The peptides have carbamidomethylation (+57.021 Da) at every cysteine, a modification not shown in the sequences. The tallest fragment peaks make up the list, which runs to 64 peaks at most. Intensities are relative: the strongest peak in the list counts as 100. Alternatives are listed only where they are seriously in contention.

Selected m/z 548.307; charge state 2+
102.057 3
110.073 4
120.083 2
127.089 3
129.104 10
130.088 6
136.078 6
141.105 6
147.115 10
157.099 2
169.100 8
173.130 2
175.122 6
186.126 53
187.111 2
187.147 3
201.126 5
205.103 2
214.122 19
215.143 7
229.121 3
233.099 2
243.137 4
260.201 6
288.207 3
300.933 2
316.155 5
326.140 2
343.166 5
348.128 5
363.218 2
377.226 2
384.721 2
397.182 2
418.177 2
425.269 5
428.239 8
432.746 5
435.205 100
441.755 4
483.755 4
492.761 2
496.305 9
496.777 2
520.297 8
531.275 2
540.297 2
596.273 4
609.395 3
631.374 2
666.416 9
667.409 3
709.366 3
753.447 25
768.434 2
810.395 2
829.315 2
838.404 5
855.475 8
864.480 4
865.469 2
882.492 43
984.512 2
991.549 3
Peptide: NVESGIAHIR [99%]
Mods: none | Elemental formula: C46H78N16O15 | Calculated monoisotopic mass: 1094.5833 Da | Explained intensity: 46% | Bonds covered: 8 of 9 | Measured neutral mass: 1094.599 Da | Order taken from the database: N1-V2
Fragment assignments:
imm E 102.057
imm H 110.073
y1 175.122
a2 186.126
int(VE-CO) 201.126
b2 214.122
int(VE) 229.121
y2 288.207
int(VES) 316.155
b3-NH3 326.140
b3 343.166
y7++ 377.226
y3 425.269
y8-H2O++ 432.746
y8++ 441.755
y4 496.305
y5 609.395
y6 666.416
y7 753.447
y8-H2O 864.480
y8-NH3 865.469
y8 882.492
Further peaks fit a co-eluting peptide: LESHELEIK [z=2] - y1 147.115, b2 243.137, y2 260.201, b5 596.273, y5 631.374, b6 709.366, y6 768.434, b7 838.404, y7 855.475, y8 984.512

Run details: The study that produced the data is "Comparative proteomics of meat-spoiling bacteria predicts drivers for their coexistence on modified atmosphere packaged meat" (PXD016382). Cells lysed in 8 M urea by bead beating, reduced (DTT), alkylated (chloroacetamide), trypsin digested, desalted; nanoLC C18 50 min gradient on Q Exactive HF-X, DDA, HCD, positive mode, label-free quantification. Sample conditions: material: bacterial cells; medium: meat simulation medium; time: exponential growth phase. Digestion: trypsin. Precursors were fragmented using HCD; instrument: Q Exactive HF-X.